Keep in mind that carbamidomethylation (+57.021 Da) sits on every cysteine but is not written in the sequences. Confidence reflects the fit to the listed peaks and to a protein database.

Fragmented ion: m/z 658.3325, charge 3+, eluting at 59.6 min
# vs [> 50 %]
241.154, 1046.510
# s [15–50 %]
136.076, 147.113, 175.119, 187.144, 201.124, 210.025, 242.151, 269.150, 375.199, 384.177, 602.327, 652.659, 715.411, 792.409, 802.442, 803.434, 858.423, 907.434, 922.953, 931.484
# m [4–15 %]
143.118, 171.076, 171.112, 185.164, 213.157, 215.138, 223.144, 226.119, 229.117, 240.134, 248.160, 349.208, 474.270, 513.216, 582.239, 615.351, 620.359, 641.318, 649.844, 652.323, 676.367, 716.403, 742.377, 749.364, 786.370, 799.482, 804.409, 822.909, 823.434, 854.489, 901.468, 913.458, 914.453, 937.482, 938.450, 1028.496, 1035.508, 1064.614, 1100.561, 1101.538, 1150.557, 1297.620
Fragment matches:
ion	m/z
y(1)	147.113
b(2)-H2O	240.134
y(2)	248.160
y(3)	349.208
y(6)	620.359
prec-H2O³⁺	652.323
prec-NH3³⁺	652.659
b(6)	676.367
y(8)	792.409
y(15)²⁺	822.909
b(7)	823.434
y(16)²⁺	858.423
y(9)	907.434
y(17)²⁺	922.953
y(11)	1150.557
y(12)	1297.620
First choice: KEAFSLFDKDGDGTITTK - 0.99
Mods: none
Theoretical neutral mass: 1971.9789 Da
Explained intensity: 23%
Cleavages seen: 11 of 17
Neutral mass: 1971.976 Da

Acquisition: Taxon: Homo sapiens. Sample conditions: material: lung tissue; clinical group: adjacent non-malignant lung tissue; method: nanoLC-MS/MS, Q Exactive Plus, data-dependent, label-free. The technique used to fragment the peptides was HCD.